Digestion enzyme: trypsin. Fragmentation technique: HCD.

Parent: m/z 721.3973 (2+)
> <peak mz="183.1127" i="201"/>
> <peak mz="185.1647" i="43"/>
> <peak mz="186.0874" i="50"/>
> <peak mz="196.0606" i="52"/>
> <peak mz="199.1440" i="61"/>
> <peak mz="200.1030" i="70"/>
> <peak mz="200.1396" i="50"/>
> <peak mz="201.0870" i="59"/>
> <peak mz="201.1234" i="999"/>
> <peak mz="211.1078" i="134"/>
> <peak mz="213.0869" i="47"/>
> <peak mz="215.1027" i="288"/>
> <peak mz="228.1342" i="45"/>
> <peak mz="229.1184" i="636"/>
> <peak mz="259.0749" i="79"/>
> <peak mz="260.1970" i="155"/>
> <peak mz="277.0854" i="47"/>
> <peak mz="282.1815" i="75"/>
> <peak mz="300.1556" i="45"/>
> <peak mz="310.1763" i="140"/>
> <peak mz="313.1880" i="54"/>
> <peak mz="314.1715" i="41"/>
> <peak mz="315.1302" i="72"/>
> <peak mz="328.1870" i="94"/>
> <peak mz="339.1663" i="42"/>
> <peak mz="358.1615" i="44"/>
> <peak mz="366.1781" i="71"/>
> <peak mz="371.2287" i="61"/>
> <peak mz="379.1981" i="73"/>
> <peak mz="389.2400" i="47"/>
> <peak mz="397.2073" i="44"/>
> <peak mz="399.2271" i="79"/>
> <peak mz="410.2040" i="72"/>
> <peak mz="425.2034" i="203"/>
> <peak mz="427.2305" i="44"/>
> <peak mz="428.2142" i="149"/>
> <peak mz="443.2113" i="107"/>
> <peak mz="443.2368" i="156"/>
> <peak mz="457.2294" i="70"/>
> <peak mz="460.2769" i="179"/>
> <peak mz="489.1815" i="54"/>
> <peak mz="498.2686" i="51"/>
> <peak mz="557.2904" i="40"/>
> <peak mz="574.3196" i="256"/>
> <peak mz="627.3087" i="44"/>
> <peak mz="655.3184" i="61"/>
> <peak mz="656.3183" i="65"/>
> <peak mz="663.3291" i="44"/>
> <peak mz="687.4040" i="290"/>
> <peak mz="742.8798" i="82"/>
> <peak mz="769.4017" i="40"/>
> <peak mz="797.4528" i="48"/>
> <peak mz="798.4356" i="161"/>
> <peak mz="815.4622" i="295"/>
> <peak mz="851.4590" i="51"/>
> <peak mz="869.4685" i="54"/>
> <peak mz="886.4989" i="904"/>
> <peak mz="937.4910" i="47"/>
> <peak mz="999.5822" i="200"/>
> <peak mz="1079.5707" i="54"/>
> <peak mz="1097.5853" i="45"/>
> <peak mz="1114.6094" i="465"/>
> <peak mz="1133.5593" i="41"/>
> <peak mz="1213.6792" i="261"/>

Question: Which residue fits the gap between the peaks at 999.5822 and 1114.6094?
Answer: The two peaks differ by 115.0272; this matches aspartate (D), residue mass 115.0269.

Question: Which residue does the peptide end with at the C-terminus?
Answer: Lysine [K].

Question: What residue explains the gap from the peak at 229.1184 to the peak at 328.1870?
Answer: The spacing comes out at 99.0686. That corresponds to valine (V), residue mass 99.0684.

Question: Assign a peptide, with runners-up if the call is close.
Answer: EVVDIAQLNAELK
Confidence in the match: almost certain
Close rivals: none found

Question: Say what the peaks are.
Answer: internal NA = 186.09 | internal VV = 199.14 | internal AQ = 200.10 | internal LN-CO = 200.14 | internal AE = 201.09 | a2 = 201.12 | b2-H2O = 211.11 | internal VD = 215.10 | internal LN = 228.13 | b2 = 229.12 | y2 = 260.20 | internal DIA = 300.16 | b3-H2O = 310.18 | internal IAQ = 313.19 | internal VVD = 314.17 | internal NAE = 315.13 | b3 = 328.19 | y3-H2O = 371.23 | y3 = 389.24 | y7-H2O++ = 399.23 | b4-H2O = 425.20 | internal AQLN = 427.23 | internal DIAQ = 428.21 | b4 = 443.21 | y4 = 460.28 | y5-NH3 = 557.29 | y5 = 574.32 | y6 = 687.40 | y7-H2O = 797.45 | y7-NH3 = 798.44 | y7 = 815.46 | b8-NH3 = 851.46 | y8-NH3 = 869.47 | y8 = 886.50 | y9 = 999.58 | y10-NH3 = 1097.59 | y10 = 1114.61 | y11 = 1213.68

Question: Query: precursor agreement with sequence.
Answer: The calculated m/z is 721.3985, so the error is -1.6 ppm.